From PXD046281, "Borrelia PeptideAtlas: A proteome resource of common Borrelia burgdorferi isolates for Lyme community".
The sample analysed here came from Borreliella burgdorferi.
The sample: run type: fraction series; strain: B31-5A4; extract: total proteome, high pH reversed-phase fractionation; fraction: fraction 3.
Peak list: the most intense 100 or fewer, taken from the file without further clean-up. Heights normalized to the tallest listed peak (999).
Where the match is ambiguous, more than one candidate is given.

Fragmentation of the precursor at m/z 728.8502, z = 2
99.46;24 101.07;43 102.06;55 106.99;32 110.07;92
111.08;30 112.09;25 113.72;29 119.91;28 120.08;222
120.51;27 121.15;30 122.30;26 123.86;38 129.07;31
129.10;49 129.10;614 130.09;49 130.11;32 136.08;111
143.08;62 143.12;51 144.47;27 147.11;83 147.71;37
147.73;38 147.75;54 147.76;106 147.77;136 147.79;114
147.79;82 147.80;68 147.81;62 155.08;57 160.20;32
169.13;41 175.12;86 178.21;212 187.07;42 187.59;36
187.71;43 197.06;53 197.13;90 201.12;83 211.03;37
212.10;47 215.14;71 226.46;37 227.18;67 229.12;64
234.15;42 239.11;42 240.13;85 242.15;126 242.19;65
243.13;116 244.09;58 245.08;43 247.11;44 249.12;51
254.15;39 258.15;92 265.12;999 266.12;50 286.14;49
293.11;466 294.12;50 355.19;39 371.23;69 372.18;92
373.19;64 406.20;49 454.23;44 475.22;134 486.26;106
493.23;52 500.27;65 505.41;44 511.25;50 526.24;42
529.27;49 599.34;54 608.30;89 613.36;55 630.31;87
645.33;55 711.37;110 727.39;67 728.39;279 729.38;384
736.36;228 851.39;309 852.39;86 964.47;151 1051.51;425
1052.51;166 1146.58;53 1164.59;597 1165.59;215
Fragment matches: no ion series assigned
Leading candidate: unidentified